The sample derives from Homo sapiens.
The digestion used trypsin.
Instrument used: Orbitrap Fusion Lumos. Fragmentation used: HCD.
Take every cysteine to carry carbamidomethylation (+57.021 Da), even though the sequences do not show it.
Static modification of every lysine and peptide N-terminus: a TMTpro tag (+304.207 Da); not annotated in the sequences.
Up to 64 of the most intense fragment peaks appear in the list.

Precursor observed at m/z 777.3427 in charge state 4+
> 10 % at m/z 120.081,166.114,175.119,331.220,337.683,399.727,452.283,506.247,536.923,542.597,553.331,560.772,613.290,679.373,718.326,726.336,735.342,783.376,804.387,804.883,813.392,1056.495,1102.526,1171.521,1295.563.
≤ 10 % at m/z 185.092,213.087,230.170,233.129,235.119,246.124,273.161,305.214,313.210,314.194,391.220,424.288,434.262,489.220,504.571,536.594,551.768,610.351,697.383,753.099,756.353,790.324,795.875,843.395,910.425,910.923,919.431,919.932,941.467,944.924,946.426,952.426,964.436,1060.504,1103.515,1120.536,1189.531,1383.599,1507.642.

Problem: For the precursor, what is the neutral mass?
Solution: Mass (neutral) 3105.342 Da, computed as (m/z − 1.00728) × 4.

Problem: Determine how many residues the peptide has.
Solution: 23 residues.

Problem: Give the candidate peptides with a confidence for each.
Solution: FTGS[Phospho]FDDDPDPHRDPYGEEVDRR (near certain)

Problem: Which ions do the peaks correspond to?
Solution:
F immonium	120.08
y2^2+	166.11
y1	175.12
internal-DP-CO	185.09
internal-DP	213.09
internal-PH	235.12
y4^2+	273.16
tag ion	305.21
y2-H2O	313.21
y2-NH3	314.19
y2	331.22
y5^2+	337.68
internal-PHR	391.22
a1	424.29
b1	452.28
internal-DPHR	506.25
y13^3+	542.60
y9-H2O^2+	551.77
b2	553.33
y9^2+	560.77
b3	610.35
y15^3+	613.29
b4-H3PO4	679.37
internal-PDPHRD	718.33
y12-NH3^2+	756.35
y13-H2O^2+	804.39
y13-NH3^2+	804.88
y13^2+	813.39
y7-NH3	843.40
y15-H2O^2+	910.43
y15-NH3^2+	910.92
y15^2+	919.43
y15^2+ 13C	919.93
b6-H3PO4	941.47
b14-H3PO4^2+	944.92
b7-H3PO4	1056.50
y9-H2O	1102.53
y9-NH3	1103.52
y9	1120.54
b8-H3PO4	1171.52
b10-H3PO4	1383.60

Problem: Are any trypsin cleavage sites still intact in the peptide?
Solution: 2, C-terminal to R13 and R22.